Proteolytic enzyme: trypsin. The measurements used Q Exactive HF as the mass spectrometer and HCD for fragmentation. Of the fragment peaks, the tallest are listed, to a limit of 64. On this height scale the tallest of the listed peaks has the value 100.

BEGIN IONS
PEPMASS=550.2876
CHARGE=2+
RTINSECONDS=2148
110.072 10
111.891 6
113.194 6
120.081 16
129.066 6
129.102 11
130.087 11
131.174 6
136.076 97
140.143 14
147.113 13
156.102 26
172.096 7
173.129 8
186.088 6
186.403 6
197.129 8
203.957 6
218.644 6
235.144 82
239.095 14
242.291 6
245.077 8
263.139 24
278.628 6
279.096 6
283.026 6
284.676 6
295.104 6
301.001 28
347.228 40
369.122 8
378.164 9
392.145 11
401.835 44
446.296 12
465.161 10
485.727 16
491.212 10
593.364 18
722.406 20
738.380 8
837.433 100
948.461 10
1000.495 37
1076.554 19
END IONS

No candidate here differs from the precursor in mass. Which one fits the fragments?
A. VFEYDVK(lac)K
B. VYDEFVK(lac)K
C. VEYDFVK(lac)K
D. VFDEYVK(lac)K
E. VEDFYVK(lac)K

Candidate B. A count of matched b and y ions gives 4 for A, 9 for B, 5 for C, 5 for D and 5 for E.

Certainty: fairly confident
Peak annotations:
- imm. F, 120.08
- y1-18, 129.10
- y1-17, 130.09
- imm. Y, 136.08
- y1, 147.11
- a2, 235.14
- internal-DE, 245.08
- b2, 263.14
- internal-YD, 279.10
- y2, 347.23
- b3, 378.16
- internal-DEF, 392.15
- y3, 446.30
- internal-DEFV, 491.21
- y4, 593.36
- y5, 722.41
- y6, 837.43
- y7, 1000.50